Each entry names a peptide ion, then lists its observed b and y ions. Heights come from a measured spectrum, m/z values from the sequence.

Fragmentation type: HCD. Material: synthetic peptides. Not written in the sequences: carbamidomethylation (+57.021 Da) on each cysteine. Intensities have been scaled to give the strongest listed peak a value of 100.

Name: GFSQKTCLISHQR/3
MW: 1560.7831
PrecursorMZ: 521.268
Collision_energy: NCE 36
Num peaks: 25
175.119 17 y1
205.097 18 b2
220.622 8 y3++
264.138 9 y4++
292.129 3 b3
303.178 16 y2
320.680 4 y5++
377.222 1 y6++
440.236 24 y3
457.237 3 y7++
507.761 5 y8++
527.268 100 y4
548.283 2 b5
571.809 18 y9++
635.838 3 y10++
640.353 46 y5
649.330 4 b6
679.354 13 y11++
694.343 1 b12++
753.437 18 y6
809.361 9 b7
913.467 24 y7
922.445 6 b8
1014.515 33 y8
1142.610 8 y9

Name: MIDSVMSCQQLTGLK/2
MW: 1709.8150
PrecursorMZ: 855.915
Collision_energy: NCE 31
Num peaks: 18
147.113 12 y1
245.132 34 b2
260.197 3 y2
317.218 21 y3
360.159 30 b3
418.266 31 y4
447.191 19 b4
531.350 19 y5
546.259 7 b5
659.409 12 y6
677.300 1 b6
787.467 10 y7
947.498 25 y8
1034.530 77 y9
1165.570 100 y10
1264.639 13 y11
1351.671 14 y12
1466.698 30 y13

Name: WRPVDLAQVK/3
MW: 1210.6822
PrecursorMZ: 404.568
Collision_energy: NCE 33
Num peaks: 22
147.113 33 y1
220.624 1 b3++
246.181 48 y2
279.684 2 y5++
327.672 4 b5++
343.188 35 b2
374.240 15 y3
384.214 2 b6++
419.732 1 b7++
435.258 2 y8++
440.240 6 b3
445.277 79 y4
513.309 39 y9++
539.309 12 b4
558.361 27 y5
654.336 100 b5
673.388 21 y6
767.420 10 b6
772.456 5 y7
838.457 3 b7
869.509 2 y8
966.516 1 b8